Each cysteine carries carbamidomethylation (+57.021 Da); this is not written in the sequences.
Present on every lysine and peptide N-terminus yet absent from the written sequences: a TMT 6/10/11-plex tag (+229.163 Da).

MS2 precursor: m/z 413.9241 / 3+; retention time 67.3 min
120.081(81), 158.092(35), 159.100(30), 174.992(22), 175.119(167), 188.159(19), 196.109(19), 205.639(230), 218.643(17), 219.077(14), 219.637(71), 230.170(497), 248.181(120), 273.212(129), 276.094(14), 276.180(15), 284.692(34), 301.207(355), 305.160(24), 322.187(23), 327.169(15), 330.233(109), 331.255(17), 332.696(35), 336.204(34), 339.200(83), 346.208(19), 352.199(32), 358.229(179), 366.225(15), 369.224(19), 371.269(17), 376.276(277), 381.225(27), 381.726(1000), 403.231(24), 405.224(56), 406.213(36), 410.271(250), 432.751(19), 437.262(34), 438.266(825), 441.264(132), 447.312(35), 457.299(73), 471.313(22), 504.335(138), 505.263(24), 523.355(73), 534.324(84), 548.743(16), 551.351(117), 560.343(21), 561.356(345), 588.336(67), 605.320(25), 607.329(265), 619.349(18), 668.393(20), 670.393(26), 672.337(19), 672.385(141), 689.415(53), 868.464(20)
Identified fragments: 376.276 y1 +K | 447.312 y2 +A | 504.335 y3 +G | 561.356 y4 +G | 689.415 y5 +Q | 301.207 b1 +A | 438.266 b2 +H | 219.637 b2²⁺ | 551.351 b3 +L | 276.180 b3²⁺ | 432.751 b7²⁺ | 672.385 y5-NH3 | 273.212 a1 | 410.271 a2 | 523.355 a3 | 230.170 cleaved tag
Proposed peptide: AHLQGGAK
Assignment confidence: 0.99
Other contenders: nothing close
Modifications: only the fixed ones
Mass error: +0.3 ppm
Bond coverage: 7 of 7
Peptide ends: one end was not made by the enzyme
Residues whose order the peaks leave open: none

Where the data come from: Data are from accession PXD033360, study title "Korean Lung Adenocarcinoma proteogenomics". Taxonomy: Homo sapiens. Conditions of this sample: material: lung tissue; clinical group: never-smoker lung adenocarcinoma without EGFR or ALK alteration; extract: tryptic peptides, high-pH reversed-phase fraction, global proteome; fraction: 5. Enzyme used for proteolysis: trypsin. Instrument used: Q Exactive. Fragmentation used: HCD.